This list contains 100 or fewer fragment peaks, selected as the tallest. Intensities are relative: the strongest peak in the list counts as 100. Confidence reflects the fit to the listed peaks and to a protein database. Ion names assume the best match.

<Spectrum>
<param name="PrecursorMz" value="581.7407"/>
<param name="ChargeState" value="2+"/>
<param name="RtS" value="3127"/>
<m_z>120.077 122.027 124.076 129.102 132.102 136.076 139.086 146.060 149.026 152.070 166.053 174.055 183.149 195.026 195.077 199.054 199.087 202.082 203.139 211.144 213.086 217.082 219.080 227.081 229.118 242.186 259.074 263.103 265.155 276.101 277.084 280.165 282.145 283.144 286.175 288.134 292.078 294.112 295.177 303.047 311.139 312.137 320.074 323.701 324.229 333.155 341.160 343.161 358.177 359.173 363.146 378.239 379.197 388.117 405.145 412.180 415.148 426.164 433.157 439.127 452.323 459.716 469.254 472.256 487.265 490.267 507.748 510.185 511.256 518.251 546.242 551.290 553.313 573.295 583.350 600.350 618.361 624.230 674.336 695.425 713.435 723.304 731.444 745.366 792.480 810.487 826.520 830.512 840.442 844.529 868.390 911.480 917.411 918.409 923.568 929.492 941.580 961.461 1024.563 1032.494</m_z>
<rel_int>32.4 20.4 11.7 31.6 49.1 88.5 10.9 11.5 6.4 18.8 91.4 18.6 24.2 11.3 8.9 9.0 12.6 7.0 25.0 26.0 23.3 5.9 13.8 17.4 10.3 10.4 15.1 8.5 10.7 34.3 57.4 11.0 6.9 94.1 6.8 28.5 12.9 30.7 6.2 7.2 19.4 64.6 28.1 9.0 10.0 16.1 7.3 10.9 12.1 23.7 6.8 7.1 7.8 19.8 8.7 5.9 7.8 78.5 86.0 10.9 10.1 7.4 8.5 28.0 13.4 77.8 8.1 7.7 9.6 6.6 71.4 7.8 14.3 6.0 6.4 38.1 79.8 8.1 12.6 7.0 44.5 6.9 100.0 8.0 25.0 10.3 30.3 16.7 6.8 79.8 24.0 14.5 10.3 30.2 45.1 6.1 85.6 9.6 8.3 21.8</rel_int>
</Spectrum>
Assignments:
* 283.144 = a2
* 166.053 = y1
* 136.076 = Y immonium
* 426.164 = b3
* 277.084 = y2-NH3
* 276.101 = y2-H2O
* 294.112 = y2
* 311.139 = b2
* 343.161 = internal DLN
* 405.145 = y3-H2O
* 624.230 = y5
* 510.185 = y4
* 723.304 = b6-NH3
First choice: YFDLNSEQM(ox) 99%
PTMs: oxidation on M9; Calculated mass: 1161.4648 Da; Error: +1.7 ppm; Bonds covered: 6 of 8; Species: Homo sapiens; Precursor neutral mass: 1161.467 Da; Residues whose order the peaks leave open: Y1-F2, S6-E7

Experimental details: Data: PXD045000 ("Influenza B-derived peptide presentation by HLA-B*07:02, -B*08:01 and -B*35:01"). The biological material was derived from Homo sapiens. The study identifies influenza B virus peptides presented by HLA-B*07:02, -B*08:01 and -B*35:01, using C1R B-lymphoblastoid cells transfected with each allele, infected with influenza B or left uninfected, and profiling HLA class I immunopeptidomes. This deposit holds the uninfected C1R.B*07:02 and C1R.B*35:01 samples, each split into 9 peptide fraction pools. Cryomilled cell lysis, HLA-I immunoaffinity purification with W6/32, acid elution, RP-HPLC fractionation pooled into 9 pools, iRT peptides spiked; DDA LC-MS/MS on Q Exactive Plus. Recorded for this sample: strain: C1R.B*07:02; material: B-lymphoblastoid cells; genotype: transfected with HLA-B*07:02; treatment: uninfected; extract: HLA class I peptides immunopurified with W6/32 antibody; fraction: pool 8. The peptides under study were measured in the absence of a protease digestion step.